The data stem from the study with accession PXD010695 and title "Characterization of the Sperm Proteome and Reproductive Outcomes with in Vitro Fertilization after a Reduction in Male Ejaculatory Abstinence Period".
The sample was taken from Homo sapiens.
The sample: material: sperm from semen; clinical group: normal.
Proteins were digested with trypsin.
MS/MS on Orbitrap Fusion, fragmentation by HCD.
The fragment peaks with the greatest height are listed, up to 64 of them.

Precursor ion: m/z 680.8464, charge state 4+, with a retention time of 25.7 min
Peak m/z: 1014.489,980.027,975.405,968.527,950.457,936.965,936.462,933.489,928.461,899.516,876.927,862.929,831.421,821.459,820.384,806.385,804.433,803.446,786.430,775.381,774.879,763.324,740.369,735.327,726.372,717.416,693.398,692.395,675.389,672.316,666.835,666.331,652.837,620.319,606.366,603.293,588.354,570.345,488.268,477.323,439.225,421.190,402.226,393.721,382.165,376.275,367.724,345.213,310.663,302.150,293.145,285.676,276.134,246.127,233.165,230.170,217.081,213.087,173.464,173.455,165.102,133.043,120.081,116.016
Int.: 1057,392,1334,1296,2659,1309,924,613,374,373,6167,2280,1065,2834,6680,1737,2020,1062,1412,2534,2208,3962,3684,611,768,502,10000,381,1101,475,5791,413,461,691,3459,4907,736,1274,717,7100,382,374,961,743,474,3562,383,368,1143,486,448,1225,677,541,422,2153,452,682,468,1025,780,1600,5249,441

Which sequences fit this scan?
(tmt)-NGSDC(cam)PDK(tmt)FC(cam)LFQSETK(tmt)
Probability correct: 99%

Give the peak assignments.
120.081: imm(F); 133.043: imm(C(cam)); 213.087: int PD; 217.081: int SE; 230.170: intact tag; 276.134: int FQ; 376.275: y1; 402.226: y5-H2O^2+; 421.190: int FC(cam)L; 477.323: y2; 488.268: b3; 570.345: int PDK(tmt); 588.354: y3-H2O; 603.293: b4; 606.366: y3; 666.835: b8^2+; 675.389: y4-H2O; 693.398: y4; 717.416: int PDK(tmt)F; 735.327: a5; 740.369: b9^2+; 763.324: b5; 803.446: y5-H2O; 804.433: y5-NH3; 820.384: b10^2+; 821.459: y5; 876.927: b11^2+; 950.457: b12^2+; 968.527: y6; 975.405: b7; 1014.489: b13^2+

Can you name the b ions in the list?
b3, b4, b5, b7, b8, b9, b10, b11, b12 and b13.